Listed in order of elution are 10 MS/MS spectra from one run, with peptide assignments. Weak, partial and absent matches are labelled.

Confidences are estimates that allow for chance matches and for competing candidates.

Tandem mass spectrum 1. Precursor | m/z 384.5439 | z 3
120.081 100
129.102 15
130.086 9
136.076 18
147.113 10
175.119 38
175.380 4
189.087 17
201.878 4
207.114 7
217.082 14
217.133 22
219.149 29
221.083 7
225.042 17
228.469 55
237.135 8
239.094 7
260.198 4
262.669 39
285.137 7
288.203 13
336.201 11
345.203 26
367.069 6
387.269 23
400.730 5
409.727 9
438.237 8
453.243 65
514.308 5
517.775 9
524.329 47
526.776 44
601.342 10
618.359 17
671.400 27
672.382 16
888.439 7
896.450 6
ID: VFSEASSLRR
Estimated confidence: 0.99
Backbone bonds with an ion: 5 of 9 | Protein: Myoneurin (MYNN, Q9NPC7) | Residues: 310-319 | Order taken from the database: A5-R9
Fragment ions:
120.081 100 imm(F)
129.102 15 ?
130.086 9 ?
136.076 18 ?
147.113 10 ?
175.119 38 y1
175.380 4 ?
189.087 17 internal SE-28
201.878 4 ?
207.114 7 ?
217.082 14 internal SE
217.133 22 ?
219.149 29 a2
221.083 7 ?
225.042 17 ?
228.469 55 ?
237.135 8 ?
239.094 7 ?
260.198 4 ?
262.669 39 ?
285.137 7 ?
288.203 13 ?
336.201 11 y6-18(2+)
345.203 26 y6(2+)
367.069 6 ?
387.269 23 ?
400.730 5 ?
409.727 9 y7(2+)
438.237 8 ?
453.243 65 y8(2+)
514.308 5 y4-17
517.775 9 y9-18(2+)
524.329 47 ?
526.776 44 y9(2+)
601.342 10 y5-17
618.359 17 ?
671.400 27 y6-18
672.382 16 y6-17
888.439 7 ?
896.450 6 ?

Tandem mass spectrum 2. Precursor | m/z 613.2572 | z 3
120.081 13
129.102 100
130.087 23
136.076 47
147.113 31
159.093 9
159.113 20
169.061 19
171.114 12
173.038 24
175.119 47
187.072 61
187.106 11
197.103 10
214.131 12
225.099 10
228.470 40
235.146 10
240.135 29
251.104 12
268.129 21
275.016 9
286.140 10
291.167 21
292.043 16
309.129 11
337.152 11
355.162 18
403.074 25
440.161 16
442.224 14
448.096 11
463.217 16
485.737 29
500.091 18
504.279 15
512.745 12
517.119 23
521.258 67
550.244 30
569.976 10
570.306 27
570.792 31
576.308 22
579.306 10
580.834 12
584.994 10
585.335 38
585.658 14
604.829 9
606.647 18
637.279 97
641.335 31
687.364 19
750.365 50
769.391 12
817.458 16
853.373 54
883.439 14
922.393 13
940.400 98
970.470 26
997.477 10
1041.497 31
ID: unknown

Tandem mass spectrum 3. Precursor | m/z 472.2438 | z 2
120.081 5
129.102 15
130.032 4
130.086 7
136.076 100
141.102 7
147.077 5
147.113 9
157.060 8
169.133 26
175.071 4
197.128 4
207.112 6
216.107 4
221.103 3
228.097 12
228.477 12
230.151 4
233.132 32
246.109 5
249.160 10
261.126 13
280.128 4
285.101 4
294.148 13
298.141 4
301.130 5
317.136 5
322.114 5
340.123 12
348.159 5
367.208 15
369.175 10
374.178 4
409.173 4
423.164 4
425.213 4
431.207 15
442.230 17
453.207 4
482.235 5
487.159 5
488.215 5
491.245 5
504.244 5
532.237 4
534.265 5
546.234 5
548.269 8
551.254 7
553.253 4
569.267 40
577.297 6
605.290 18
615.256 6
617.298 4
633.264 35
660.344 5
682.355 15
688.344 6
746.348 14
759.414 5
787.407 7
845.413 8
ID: none found
Part of the spectrum fits: M(ox)LSSAYISDHM(ox)K (3+), giving 147.113 (y1), 261.126 (b2), 294.148 (y2), 348.159 (b3), 431.207 (y3), 546.234 (y4), 633.264 (y5), 746.348 (y6)

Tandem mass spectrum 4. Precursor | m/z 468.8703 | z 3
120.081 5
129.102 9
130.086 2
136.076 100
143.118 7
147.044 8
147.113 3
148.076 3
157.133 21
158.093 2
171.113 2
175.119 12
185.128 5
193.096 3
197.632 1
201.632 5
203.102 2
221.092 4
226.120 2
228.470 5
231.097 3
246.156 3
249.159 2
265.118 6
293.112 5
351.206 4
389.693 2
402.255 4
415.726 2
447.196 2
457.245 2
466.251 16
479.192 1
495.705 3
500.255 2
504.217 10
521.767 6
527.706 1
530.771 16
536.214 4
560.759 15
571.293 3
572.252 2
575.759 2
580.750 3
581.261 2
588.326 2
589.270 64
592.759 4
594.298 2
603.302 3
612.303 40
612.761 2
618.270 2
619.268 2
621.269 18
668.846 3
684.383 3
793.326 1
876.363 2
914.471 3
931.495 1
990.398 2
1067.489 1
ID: no reliable match

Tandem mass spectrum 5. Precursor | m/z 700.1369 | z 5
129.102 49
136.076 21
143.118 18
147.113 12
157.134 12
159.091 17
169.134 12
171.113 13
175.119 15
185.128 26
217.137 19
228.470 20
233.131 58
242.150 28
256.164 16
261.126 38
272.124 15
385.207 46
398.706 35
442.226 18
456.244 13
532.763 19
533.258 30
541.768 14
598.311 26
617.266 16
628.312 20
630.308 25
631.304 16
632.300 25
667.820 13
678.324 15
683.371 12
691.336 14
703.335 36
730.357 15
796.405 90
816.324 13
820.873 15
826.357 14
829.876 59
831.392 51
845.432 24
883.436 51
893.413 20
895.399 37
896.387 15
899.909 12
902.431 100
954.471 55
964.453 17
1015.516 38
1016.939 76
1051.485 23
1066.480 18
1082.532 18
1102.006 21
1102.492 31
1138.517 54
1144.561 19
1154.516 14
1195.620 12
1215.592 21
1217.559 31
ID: no peptide assigned
Part of the spectrum fits: IAAEIAQAEEQAR (2+), giving 175.119 (y1), 185.128 (b2), 256.164 (b3), 385.207 (b4), 632.300 (y5), 703.335 (y6), 831.392 (y7), 902.431 (y8), 1015.516 (y9), 1144.561 (y10), 1215.592 (y11)

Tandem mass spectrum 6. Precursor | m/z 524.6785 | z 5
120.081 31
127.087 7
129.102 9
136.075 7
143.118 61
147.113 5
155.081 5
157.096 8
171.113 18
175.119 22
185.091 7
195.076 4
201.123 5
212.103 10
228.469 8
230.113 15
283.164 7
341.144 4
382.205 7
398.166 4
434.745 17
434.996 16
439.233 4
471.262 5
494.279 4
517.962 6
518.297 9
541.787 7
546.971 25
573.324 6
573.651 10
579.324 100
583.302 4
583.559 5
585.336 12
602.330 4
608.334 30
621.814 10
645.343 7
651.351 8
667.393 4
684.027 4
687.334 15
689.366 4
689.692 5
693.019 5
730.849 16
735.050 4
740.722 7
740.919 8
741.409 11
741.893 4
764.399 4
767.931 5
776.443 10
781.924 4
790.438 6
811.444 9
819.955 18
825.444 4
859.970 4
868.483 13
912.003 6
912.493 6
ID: none found

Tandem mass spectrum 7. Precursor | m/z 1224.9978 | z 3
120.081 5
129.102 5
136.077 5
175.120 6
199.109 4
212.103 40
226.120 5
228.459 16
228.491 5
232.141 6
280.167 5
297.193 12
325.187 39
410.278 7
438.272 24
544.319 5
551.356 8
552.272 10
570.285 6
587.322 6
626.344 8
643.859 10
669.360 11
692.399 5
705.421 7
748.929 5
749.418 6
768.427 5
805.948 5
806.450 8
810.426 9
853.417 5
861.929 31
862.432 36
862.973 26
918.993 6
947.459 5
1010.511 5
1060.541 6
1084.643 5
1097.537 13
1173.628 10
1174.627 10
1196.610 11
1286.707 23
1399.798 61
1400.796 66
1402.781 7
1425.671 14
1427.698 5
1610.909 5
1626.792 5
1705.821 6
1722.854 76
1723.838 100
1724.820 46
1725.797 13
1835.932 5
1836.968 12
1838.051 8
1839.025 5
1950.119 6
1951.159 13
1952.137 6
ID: unknown

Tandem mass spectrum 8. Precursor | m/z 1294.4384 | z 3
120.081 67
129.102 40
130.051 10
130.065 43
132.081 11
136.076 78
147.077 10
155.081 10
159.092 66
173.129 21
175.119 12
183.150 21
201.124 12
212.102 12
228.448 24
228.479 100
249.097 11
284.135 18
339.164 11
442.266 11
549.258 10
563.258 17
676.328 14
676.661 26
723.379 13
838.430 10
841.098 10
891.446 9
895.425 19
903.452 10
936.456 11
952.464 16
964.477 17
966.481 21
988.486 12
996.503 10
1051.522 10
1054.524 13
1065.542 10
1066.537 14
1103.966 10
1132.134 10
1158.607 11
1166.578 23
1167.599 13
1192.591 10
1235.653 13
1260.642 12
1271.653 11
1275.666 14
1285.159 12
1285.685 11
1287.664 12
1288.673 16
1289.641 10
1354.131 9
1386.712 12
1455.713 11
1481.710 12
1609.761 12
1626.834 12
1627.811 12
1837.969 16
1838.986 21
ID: no confident match

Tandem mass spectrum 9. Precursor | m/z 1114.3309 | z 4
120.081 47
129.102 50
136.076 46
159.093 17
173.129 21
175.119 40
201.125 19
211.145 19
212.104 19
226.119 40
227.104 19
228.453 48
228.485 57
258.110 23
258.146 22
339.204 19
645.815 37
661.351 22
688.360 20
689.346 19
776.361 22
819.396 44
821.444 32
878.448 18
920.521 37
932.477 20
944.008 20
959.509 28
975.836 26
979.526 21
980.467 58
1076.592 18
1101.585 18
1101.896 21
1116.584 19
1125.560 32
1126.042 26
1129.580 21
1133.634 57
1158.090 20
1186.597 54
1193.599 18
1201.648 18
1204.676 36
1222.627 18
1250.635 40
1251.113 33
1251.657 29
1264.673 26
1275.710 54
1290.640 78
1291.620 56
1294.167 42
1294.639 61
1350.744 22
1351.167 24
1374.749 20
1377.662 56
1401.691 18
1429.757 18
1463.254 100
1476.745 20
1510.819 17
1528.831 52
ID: unidentified

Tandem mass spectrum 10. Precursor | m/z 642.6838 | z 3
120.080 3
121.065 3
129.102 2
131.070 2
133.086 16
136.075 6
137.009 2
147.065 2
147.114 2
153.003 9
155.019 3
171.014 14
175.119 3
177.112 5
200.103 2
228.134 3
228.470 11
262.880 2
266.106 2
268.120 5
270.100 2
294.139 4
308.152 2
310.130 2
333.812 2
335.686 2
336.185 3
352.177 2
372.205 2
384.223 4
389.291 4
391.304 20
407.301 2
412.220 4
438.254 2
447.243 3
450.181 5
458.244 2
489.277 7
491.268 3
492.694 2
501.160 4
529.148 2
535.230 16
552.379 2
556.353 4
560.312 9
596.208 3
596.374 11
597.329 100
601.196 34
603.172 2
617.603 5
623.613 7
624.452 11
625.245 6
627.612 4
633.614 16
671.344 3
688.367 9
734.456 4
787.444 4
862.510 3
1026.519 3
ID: no confident match

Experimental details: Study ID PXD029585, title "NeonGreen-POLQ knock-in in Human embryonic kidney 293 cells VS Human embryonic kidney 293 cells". Sample organism: Homo sapiens. Sample conditions: strain: HEK-293T; material: nuclear extract; extract: mNeonGreen-Trap immunoprecipitation. The proteins had been digested by trypsin. Tandem mass spectra were obtained on Orbitrap Exploris 480 by means of HCD fragmentation.